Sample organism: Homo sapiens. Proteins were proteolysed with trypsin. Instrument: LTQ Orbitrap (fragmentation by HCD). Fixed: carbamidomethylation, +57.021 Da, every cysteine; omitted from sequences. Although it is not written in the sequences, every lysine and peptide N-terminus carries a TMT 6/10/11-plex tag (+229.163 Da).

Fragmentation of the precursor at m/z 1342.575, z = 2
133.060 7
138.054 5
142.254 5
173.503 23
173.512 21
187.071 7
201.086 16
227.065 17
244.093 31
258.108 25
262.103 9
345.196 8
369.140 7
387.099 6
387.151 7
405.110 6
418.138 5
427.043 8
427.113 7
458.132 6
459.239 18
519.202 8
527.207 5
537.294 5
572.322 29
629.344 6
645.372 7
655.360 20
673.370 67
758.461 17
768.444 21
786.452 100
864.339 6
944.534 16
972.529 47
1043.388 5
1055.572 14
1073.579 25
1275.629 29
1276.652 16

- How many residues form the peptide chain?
  23 amino acid residues.

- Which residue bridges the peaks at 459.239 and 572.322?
  Subtraction gives 113.083, which matches the residue mass of leucine or isoleucine (L/I) (113.084).

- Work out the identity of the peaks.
  133.06 is y1 +N; 262.10 is y2 +E; 519.20 is y5 +EGA; 345.20 is b1 +D; 459.24 is b2 +N; 572.32 is b3 +L; 673.37 is b4 +T; 786.45 is b5 +L; 972.53 is b6 +W; 1073.58 is b7 +T; 1275.63 is b9 +SD; 244.09 is y2-H2O; 655.36 is b4-H2O; 768.44 is b5-H2O; 1055.57 is b7-H2O; 645.37 is a4; 758.46 is a5; 944.53 is a6; 187.07 is internal GE; 201.09 is internal AE; 258.11 is internal AGE; 387.15 is internal AGEE; 418.14 is internal CDAA

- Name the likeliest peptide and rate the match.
  DNLTLWTSDSAGEECDAAEGAEN [99%]

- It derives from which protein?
  14-3-3 protein theta (YWHAQ, P27348), residues 223 to 245.

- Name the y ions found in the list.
  y1, y2 and y5.

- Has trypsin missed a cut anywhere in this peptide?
  No missed cleavages.